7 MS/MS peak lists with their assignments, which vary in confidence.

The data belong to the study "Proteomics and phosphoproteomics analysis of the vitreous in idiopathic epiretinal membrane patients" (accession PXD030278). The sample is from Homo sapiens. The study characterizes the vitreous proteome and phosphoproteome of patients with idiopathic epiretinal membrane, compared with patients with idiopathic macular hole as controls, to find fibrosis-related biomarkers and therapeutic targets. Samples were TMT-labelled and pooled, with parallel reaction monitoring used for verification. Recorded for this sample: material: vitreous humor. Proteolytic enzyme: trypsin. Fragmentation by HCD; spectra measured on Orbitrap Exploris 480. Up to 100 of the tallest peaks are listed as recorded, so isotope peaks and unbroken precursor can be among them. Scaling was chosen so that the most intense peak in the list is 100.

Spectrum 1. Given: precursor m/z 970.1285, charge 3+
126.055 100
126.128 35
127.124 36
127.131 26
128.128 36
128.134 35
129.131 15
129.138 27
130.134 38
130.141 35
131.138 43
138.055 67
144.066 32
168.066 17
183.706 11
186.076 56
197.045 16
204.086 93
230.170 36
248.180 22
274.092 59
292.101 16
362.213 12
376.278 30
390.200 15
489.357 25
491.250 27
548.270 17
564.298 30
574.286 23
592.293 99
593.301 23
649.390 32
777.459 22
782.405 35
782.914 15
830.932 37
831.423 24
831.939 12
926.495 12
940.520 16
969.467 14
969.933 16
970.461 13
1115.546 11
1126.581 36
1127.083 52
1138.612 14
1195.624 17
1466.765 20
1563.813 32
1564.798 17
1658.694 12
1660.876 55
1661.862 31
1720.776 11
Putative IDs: {"[TMT6plex]-C[Carbamidomethyl]TTPPPSSGPTYQC[Carbamidomethyl]LK[TMT6plex] and O-linked sugar of composition HexNAc1Hex1NeuAc1 (+656.228 Da), position not fixed by the fragments": "strong"}
Interpreted peaks: {"592.293": "b_3", "204.086": "oxonium HexNAc", "138.055": "oxonium HexNAc fragment", "274.092": "oxonium NeuAc-H2O", "186.076": "oxonium HexNAc-H2O", "1660.876": "y_13", "1127.083": "Y0 2+ iso1", "131.138": "reporter ion", "130.134": "reporter ion", "830.932": "y_13 2+", "1126.581": "Y0 2+", "127.124": "reporter ion", "128.128": "reporter ion", "230.170": "whole tag", "126.128": "reporter ion", "128.134": "reporter ion", "130.141": "reporter ion", "782.405": "y_12 2+", "1563.813": "y_12", "649.390": "y_3", "144.066": "oxonium HexNAc fragment", "564.298": "a_3", "376.278": "y_1", "491.250": "b_2", "129.138": "reporter ion", "127.131": "reporter ion", "489.357": "y_2", "574.286": "b_3-H2O", "593.301": "b_3 iso1", "777.459": "y_4", "1466.765": "y_11", "1195.624": "y_8", "168.066": "oxonium HexNAc-2H2O", "940.520": "y_5", "292.101": "oxonium NeuAc", "390.200": "b_1", "129.131": "reporter ion", "782.914": "y_12 2+ iso1", "1138.612": "y_7", "362.213": "a_1"}

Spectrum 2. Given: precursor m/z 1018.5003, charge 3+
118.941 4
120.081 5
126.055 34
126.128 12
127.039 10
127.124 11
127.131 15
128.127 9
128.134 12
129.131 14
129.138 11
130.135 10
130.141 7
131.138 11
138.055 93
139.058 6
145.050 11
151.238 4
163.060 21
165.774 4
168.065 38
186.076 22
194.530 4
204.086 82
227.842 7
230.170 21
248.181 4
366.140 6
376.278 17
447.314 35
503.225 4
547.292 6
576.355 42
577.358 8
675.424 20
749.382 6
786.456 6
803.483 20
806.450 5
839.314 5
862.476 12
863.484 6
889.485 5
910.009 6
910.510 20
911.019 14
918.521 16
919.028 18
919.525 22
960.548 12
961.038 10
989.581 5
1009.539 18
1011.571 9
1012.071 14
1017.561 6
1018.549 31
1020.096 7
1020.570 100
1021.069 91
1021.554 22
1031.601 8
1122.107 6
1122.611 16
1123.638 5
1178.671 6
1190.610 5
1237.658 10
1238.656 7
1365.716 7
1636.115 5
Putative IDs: {"[TMT6plex]-N[Glycan:HexNAc2Hex5]TTLFIDQVEAK[TMT6plex]": "strong"}
Intensity explained: 66% | Taxon: Homo sapiens
Interpreted peaks: {"1020.570": "Y1 2+", "138.055": "oxonium HexNAc fragment", "1021.069": "Y1 2+ iso1", "204.086": "oxonium HexNAc", "576.355": "y_3", "168.065": "oxonium HexNAc-2H2O", "447.314": "y_2", "186.076": "oxonium HexNAc-H2O", "230.170": "whole tag", "675.424": "y_4", "803.483": "y_5", "376.278": "y_1", "918.521": "y_6", "1122.611": "Y2 2+ iso1", "127.131": "reporter ion", "129.131": "reporter ion", "126.128": "reporter ion", "128.134": "reporter ion", "127.124": "reporter ion", "129.138": "reporter ion", "131.138": "reporter ion", "130.135": "reporter ion", "128.127": "reporter ion", "577.358": "y_3 iso1", "1031.601": "y_7", "130.141": "reporter ion", "1178.671": "y_8", "366.140": "oxonium HexHexNAc", "1122.107": "Y2 2+", "786.456": "y_5-NH3", "139.058": "oxonium HexNAc fragment iso1", "806.450": "b_5", "120.081": "immonium F"}

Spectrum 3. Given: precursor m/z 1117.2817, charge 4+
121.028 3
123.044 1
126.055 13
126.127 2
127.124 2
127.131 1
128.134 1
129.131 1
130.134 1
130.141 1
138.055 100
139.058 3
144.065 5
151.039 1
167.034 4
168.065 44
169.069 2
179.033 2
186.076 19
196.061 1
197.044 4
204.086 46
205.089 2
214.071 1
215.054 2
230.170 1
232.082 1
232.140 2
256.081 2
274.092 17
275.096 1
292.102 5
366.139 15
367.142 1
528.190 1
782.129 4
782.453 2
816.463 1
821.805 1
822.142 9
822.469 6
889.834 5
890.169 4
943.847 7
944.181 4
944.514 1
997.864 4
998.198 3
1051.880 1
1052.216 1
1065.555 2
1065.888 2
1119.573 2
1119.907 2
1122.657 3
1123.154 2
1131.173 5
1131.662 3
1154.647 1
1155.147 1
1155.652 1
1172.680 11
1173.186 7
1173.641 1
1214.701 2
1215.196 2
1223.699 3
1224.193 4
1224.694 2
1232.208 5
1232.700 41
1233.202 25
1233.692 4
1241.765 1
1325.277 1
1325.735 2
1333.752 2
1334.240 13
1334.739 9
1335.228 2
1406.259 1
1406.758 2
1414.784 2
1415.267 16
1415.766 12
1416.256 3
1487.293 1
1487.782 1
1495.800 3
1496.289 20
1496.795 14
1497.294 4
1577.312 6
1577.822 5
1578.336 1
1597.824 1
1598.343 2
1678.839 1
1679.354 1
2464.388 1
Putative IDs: unknown

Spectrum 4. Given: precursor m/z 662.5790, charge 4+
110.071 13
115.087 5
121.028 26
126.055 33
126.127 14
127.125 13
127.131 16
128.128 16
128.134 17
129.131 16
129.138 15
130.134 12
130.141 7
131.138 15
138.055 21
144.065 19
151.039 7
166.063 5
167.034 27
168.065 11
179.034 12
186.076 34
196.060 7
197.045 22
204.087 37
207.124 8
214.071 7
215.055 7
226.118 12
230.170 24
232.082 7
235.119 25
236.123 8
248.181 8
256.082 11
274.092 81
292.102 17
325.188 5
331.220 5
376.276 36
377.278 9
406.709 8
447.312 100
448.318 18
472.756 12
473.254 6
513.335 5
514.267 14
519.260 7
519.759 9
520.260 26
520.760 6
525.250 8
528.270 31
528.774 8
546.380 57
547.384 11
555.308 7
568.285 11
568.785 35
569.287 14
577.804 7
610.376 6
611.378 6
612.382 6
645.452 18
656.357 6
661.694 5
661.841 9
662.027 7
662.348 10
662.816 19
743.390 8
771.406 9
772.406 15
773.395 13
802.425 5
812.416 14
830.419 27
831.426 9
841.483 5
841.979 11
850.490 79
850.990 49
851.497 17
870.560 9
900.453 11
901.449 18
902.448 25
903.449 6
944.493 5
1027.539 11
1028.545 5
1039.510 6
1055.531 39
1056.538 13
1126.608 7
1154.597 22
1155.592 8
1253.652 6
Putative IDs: {"[TMT6plex]-THSTSSPQVVAK[TMT6plex] with O-linked sugar of composition HexNAc1Hex1NeuAc2 (+947.323 Da); the site is not settled": "strong"}
Interpreted peaks: {"447.312": "y_2", "274.092": "oxonium NeuAc-H2O", "850.490": "Y0 2+", "546.380": "y_3", "850.990": "Y0 2+ iso1", "1055.531": "b_8", "204.087": "oxonium HexNAc", "376.276": "y_1", "186.076": "oxonium HexNAc-H2O", "528.270": "b_8 2+", "830.419": "b_6", "230.170": "whole tag", "1154.597": "b_9", "138.055": "oxonium HexNAc fragment", "144.065": "oxonium HexNAc fragment", "645.452": "y_4", "448.318": "y_2 iso1", "292.102": "oxonium NeuAc", "851.497": "Y0 2+ iso2", "128.134": "reporter ion", "128.128": "reporter ion", "127.131": "reporter ion", "129.131": "reporter ion", "129.138": "reporter ion", "131.138": "reporter ion", "126.127": "reporter ion", "812.416": "b_6-H2O", "1056.538": "b_8 iso1", "110.071": "immonium H", "127.125": "reporter ion", "130.134": "reporter ion", "226.118": "int(PQ)", "168.065": "oxonium HexNAc-2H2O", "1027.539": "a_8", "547.384": "y_3 iso1", "519.759": "b_8-NH3 2+", "870.560": "y_6", "831.426": "b_6 iso1", "377.278": "y_1 iso1", "743.390": "b_5", "528.774": "b_8 2+ iso1", "406.709": "b_6-H2O 2+", "1155.592": "b_9 iso1", "130.141": "reporter ion", "577.804": "b_9 2+", "1126.608": "a_9", "555.308": "b_3", "519.260": "b_8-H2O 2+", "656.357": "b_4", "331.220": "b_1", "802.425": "a_6", "1028.545": "a_8 iso1", "325.188": "int(PQV)"}

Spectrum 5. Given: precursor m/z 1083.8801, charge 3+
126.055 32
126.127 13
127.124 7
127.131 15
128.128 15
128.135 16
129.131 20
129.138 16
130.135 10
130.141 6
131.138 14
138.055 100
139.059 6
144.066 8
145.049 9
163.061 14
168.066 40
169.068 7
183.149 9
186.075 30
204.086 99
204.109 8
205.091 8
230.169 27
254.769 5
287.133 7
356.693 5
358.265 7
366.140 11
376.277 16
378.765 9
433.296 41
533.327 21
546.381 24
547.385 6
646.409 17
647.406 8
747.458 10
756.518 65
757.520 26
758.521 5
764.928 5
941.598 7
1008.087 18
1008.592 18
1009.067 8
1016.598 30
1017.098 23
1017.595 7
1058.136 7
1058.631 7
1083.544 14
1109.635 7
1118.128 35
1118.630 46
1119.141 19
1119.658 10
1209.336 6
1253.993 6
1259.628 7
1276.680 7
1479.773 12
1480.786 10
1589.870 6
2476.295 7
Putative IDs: {"[TMT6plex]-GVFITN[Glycan:HexNAc2Hex5]ETGQPLIGK[TMT6plex] selected as M+1": "strong"}
Intensity explained: 81% | Taxon: Homo sapiens
Interpreted peaks: {"138.055": "oxonium HexNAc fragment", "204.086": "oxonium HexNAc", "756.518": "y_5", "1118.630": "Y1 2+ iso1", "433.296": "y_2", "168.066": "oxonium HexNAc-2H2O", "1118.128": "Y1 2+", "1016.598": "Y0 2+", "186.075": "oxonium HexNAc-H2O", "230.169": "whole tag", "757.520": "y_5 iso1", "546.381": "y_3", "1017.098": "Y0 2+ iso1", "533.327": "b_3", "129.131": "reporter ion", "1119.141": "Y1 2+ iso2", "646.409": "b_4", "128.135": "reporter ion", "376.277": "y_1", "129.138": "reporter ion", "128.128": "reporter ion", "127.131": "reporter ion", "1083.544": "prec 3+", "131.138": "reporter ion", "126.127": "reporter ion", "366.140": "oxonium HexHexNAc", "130.135": "reporter ion", "747.458": "b_5", "378.765": "y_5 2+", "647.406": "b_4 iso1", "205.091": "oxonium HexNAc iso1", "144.066": "oxonium HexNAc fragment", "1017.595": "Y0 2+ iso2", "287.133": "int(TGQ)", "358.265": "a_2", "941.598": "y_7", "1259.628": "b_10-NH3", "127.124": "reporter ion", "169.068": "oxonium HexNAc-2H2O iso1", "1276.680": "b_10", "130.141": "reporter ion", "547.385": "y_3 iso1", "139.059": "oxonium HexNAc fragment iso1", "758.521": "y_5 iso2"}

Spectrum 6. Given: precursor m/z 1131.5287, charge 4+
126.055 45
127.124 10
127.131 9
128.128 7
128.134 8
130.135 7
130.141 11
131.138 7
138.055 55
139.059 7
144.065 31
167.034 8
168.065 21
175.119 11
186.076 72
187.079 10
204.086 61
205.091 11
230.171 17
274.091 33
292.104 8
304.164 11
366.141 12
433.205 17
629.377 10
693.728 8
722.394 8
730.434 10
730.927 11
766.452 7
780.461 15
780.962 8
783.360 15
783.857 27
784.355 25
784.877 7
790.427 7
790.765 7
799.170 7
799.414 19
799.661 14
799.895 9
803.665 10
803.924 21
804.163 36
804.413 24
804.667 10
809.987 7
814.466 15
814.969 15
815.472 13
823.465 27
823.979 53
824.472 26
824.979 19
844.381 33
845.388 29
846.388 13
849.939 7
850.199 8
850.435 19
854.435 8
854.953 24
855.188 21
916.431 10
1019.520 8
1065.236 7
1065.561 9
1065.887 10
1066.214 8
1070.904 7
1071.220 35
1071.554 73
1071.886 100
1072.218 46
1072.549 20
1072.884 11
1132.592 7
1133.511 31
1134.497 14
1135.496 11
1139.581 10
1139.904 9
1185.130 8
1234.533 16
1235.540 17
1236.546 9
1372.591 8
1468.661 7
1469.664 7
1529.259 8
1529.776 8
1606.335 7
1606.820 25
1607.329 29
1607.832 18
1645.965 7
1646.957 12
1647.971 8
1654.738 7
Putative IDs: {"[TMT6plex]-IGEIK[TMT6plex]EETTVSPPHTSMAPAQDEER and O-linked sugar of composition HexNAc2Hex2NeuAc2 (+1312.455 Da), position not fixed by the fragments": "strong"}
Interpreted peaks: {"186.076": "oxonium HexNAc-H2O", "204.086": "oxonium HexNAc", "138.055": "oxonium HexNAc fragment", "274.091": "oxonium NeuAc-H2O", "844.381": "y_7", "144.065": "oxonium HexNAc fragment", "1133.511": "y_10", "845.388": "y_7 iso1", "783.857": "y_14 2+ iso1", "823.465": "b_11 2+", "784.355": "y_14 2+ iso2", "168.065": "oxonium HexNAc-2H2O", "433.205": "y_3", "1235.540": "y_11 iso1", "230.171": "whole tag", "1234.533": "y_11", "814.466": "b_11-H2O 2+", "814.969": "b_11-H2O 2+ iso1", "783.360": "y_14 2+", "815.472": "b_11-H2O 2+ iso2", "846.388": "y_7 iso2", "366.141": "oxonium HexHexNAc", "1646.957": "b_11 iso1", "304.164": "y_2", "175.119": "y_1", "130.141": "reporter ion", "205.091": "oxonium HexNAc iso1", "127.124": "reporter ion", "629.377": "b_7 2+", "187.079": "oxonium HexNAc-H2O iso1", "730.434": "b_9 2+", "127.131": "reporter ion", "1236.546": "y_11 iso2", "722.394": "b_16 3+", "1647.971": "b_11 iso2", "292.104": "oxonium NeuAc", "128.134": "reporter ion", "131.138": "reporter ion", "139.059": "oxonium HexNAc fragment iso1", "1070.904": "Y0 3+", "1468.661": "y_13", "130.135": "reporter ion", "1469.664": "y_13 iso1", "128.128": "reporter ion", "1645.965": "b_11"}

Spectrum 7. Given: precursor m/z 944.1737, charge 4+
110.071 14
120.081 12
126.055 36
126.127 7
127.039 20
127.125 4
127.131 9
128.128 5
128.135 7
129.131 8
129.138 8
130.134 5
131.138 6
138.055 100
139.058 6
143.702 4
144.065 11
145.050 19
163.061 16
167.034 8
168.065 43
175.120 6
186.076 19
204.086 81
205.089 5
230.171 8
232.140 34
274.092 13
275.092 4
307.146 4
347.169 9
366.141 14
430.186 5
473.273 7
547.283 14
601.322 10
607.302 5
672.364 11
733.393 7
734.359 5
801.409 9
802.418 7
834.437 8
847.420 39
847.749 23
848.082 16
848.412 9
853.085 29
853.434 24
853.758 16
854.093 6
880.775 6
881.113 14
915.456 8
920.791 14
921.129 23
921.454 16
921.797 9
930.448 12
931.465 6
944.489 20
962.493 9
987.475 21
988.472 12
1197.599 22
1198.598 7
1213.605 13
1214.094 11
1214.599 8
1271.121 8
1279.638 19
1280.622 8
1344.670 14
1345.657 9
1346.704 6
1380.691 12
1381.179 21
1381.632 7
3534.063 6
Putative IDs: {"[TMT6plex]-GWQAEEGPLFHN[Glycan:HexNAc2Hex5]QTSVTVDGR": "strong"}
Intensity explained: 63% | Taxon: Homo sapiens
Interpreted peaks: {"138.055": "oxonium HexNAc fragment", "204.086": "oxonium HexNAc", "168.065": "oxonium HexNAc-2H2O", "232.140": "y_2", "853.085": "Y0 3+", "853.434": "b_13-H2O 2+", "921.129": "Y1 3+ iso1", "1197.599": "b_9", "987.475": "b_7", "186.076": "oxonium HexNAc-H2O", "920.791": "Y1 3+", "110.071": "immonium H", "1344.670": "b_10", "366.141": "oxonium HexHexNAc", "547.283": "y_5", "1213.605": "y_11", "120.081": "immonium F", "930.448": "b_6", "1380.691": "Y1 2+", "988.472": "b_7 iso1", "144.065": "oxonium HexNAc fragment", "672.364": "b_4", "601.322": "b_3", "801.409": "b_5", "347.169": "y_3", "962.493": "y_9", "127.131": "reporter ion", "230.171": "whole tag", "834.437": "y_8", "129.131": "reporter ion", "1214.599": "y_11 iso1", "129.138": "reporter ion", "128.135": "reporter ion", "126.127": "reporter ion", "802.418": "b_5 iso1", "1198.598": "b_9 iso1", "473.273": "b_2", "733.393": "y_7", "139.058": "oxonium HexNAc fragment iso1", "131.138": "reporter ion", "175.120": "y_1", "128.128": "reporter ion", "607.302": "y_11 2+", "130.134": "reporter ion", "205.089": "oxonium HexNAc iso1", "127.125": "reporter ion"}